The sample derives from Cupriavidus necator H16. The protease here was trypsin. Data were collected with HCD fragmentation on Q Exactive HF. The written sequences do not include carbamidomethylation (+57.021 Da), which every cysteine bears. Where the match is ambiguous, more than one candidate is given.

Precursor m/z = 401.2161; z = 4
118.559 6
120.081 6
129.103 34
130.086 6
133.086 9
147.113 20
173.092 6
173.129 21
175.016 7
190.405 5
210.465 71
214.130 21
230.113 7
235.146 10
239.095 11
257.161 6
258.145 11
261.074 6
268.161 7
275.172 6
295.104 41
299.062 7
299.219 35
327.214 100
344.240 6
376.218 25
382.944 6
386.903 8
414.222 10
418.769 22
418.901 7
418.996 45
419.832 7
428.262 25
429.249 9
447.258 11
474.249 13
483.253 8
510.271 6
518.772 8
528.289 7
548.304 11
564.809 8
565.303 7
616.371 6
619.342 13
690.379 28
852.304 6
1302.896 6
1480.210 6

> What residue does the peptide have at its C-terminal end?
The residue is lysine (K).

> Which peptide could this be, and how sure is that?
RGLM(ox)TTVHAATATQK
Chance of being right: 99%

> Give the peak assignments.
y1-H2O+: 129.103
y1-NH3+: 130.086
y1+: 147.113
internal AT: 173.092
b2+: 214.130
internal TQ: 230.113
y2-H2O+: 257.161
y2-NH3+: 258.145
y2+: 275.172
a3+: 299.219
b3+: 327.214
y3+: 376.218
y8++: 414.222
y4-H2O+: 429.249
y4+: 447.258
b4+: 474.249
b9-H2O++: 483.253
b10-H2O++: 518.772
y5+: 548.304
y11++: 564.809
y6+: 619.342
y7+: 690.379

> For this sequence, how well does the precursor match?
With a calculated m/z of 401.2162, the error comes to -0.1 ppm.

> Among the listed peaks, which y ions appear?
y1, y2, y3, y4, y5, y6, y7, y8 and y11.